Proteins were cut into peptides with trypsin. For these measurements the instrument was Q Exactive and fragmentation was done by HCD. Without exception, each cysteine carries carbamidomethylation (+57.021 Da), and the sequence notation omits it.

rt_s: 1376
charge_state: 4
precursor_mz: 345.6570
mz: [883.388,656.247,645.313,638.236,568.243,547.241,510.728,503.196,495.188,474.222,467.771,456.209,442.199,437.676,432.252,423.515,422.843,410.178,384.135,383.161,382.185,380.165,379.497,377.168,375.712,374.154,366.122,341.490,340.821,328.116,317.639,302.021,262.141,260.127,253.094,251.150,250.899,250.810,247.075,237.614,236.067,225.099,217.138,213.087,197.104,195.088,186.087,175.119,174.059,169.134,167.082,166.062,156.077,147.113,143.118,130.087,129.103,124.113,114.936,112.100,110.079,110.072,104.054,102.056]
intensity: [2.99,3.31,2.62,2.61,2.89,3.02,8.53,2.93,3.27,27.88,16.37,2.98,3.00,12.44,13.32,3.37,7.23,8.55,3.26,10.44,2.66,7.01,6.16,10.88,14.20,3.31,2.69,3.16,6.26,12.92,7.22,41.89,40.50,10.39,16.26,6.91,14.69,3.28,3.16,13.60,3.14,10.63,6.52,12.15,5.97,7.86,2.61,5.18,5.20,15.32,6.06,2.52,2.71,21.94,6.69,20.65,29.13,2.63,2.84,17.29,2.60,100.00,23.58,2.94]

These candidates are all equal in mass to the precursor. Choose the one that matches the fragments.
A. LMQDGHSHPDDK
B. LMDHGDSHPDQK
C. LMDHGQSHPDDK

C; LMDHGQSHPDDK.

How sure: high, 99%
Ion assignments:
| m/z | ion |
|---|---|
| 104.054 | Imm-M |
| 110.072 | Imm-H |
| 129.103 | y1-H2O |
| 130.087 | y1-NH3 |
| 147.113 | y1 |
| 186.087 | int GQ |
| 195.088 | int HG |
| 197.104 | int SH-CO |
| 213.087 | int PD |
| 217.138 | a2 |
| 225.099 | int SH |
| 237.614 | y4(2+) |
| 247.075 | int MD |
| 253.094 | int DH |
| 262.141 | y2 |
| 328.116 | int PDD |
| 340.821 | y9(3+) |
| 377.168 | y3 |
| 384.135 | int MDH |
| 410.178 | int HGQS |
| 422.843 | y11(3+) |
| 442.199 | y8(2+) |
| 456.209 | y4-H2O |
| 474.222 | y4 |
| 510.728 | y9(2+) |
| 568.243 | y10(2+) |
| 883.388 | y8 |